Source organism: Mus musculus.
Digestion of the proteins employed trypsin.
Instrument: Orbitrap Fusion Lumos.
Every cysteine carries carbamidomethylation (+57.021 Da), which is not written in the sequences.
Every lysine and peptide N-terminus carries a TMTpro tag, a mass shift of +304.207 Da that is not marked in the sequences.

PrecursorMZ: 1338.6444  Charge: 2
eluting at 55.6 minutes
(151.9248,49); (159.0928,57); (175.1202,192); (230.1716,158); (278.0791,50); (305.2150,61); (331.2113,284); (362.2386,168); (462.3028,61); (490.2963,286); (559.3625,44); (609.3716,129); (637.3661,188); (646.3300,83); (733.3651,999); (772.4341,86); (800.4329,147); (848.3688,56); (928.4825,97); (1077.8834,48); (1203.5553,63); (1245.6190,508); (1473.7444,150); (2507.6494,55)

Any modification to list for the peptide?
No reportable modification.

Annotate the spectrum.
175.12 = y1 +R, 331.21 = y3 +GV, 646.33 = y5 +WE, 733.37 = y6 +S, 1245.62 = y11, 1473.74 = y13 +LD, 362.24 = b1 +G, 490.30 = b2 +Q, 637.37 = b3 +F, 800.43 = b4 +Y, 928.48 = b5 +Q, 1203.56 = b7 +CD, 462.30 = a2, 609.37 = a3, 772.43 = a4, 159.09 = imm(W), 305.22 = cleaved tag

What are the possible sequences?
GQFYQCDLDGNLLDSWEGVR
Estimated confidence: 99%

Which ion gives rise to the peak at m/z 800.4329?
The peak at m/z 800.4329 is the ion b4, which here means the first 4 residues (GQFY), charge 1+.

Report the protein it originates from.
WD repeat-containing protein 26 (Wdr26, Q8C6G8), residues 448 to 467.

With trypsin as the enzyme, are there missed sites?
There are none.

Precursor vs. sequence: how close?
The error is +4.9 ppm, given a calculated m/z of 1338.6378.